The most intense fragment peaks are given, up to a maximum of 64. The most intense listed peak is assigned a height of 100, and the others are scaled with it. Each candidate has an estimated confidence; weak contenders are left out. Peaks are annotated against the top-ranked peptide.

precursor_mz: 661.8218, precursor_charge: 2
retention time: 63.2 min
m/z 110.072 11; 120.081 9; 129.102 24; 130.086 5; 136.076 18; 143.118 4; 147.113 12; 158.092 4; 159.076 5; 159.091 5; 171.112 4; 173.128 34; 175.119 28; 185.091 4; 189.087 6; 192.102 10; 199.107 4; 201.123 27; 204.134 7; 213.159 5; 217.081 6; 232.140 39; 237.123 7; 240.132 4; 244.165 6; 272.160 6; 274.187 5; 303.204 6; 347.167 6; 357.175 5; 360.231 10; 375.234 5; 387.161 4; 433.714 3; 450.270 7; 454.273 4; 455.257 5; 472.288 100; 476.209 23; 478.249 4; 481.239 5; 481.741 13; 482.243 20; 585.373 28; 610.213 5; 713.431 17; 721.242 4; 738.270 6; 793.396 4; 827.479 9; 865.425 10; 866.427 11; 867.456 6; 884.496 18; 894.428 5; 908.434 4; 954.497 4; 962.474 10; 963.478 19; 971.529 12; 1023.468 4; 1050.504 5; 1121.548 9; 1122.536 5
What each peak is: y1 175.119; y2 274.187; y3 375.234; y4 472.288; y5 585.373; y6 713.431; y7 827.479; y8 884.496; y9 971.529; b2 201.123; b6 610.213; b7 738.270; y1-NH3 158.092; y4-H2O 454.273; y4-NH3 455.257; y9-NH3 954.497; b7-NH3 721.242; a2 173.128; internal-PT-CO 171.112; internal-PT 199.107; internal-SGNQ 387.161
Putative peptide: ISC(triox)SGNQLPTVR - 90%
Intensity explained: 46% | Backbone bonds with an ion: 10 of 11 | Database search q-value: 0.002 | From protein: Collagen alpha-3(VI) chain (Col6a3, E9PWQ3) | Protein positions: 1872-1883 | Species: Mus musculus | Measured neutral mass: 1321.629 Da

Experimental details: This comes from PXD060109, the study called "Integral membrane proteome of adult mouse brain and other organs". This sample is of Mus musculus origin. Recorded for this sample: genotype: wild type; material: spleen; extract: integral membrane fraction (carbonate-extracted); time: adult. Protease: trypsin.